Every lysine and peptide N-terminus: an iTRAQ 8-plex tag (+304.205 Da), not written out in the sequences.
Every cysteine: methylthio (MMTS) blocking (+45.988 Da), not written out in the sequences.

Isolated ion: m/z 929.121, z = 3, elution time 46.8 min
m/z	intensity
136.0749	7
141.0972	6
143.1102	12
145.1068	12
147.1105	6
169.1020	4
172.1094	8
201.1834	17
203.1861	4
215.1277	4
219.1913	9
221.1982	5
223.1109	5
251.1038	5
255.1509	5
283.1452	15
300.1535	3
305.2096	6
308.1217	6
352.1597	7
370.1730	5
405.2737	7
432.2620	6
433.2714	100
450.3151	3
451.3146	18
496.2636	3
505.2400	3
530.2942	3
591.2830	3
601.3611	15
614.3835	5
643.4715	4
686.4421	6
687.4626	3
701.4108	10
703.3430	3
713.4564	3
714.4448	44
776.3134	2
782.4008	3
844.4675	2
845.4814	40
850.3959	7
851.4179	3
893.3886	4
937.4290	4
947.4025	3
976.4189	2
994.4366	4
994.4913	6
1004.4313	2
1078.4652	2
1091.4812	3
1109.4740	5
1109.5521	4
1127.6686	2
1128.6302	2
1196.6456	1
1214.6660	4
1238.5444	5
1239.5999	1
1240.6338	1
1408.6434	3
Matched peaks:
451.31  y1
614.38  y2
701.41  y3
850.40  y4
937.43  y5
1109.47  y7
1238.54  y8
1408.64  y10
433.27  b1
601.36  b3
714.44  b4
845.48  b5
1214.67  b9
1091.48  y7-H2O
1196.65  b9-H2O
405.27  a1
251.10  int SY
300.15  int GLE
308.12  int SYG
370.17  int PGQS
136.07  immonium Y
Proposed sequence: QPAIMPGQSYGLEDGSCSYK
Assignment confidence: near certain
Modified residues: only the fixed ones | Formula: C106[13C]14H189N29[15N]2O38S3 | Monoisotopic mass: 2784.3382 Da | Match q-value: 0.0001 | Protein match: Heterogeneous nuclear ribonucleoprotein L (HNRNPL, P14866) | Location: 456-475

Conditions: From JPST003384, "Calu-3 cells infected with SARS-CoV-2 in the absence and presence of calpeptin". This one is from Homo sapiens. Experimental condition: strain: Calu-3; material: cells. Enzyme: trypsin. Analysis was carried out on TripleTOF 5600.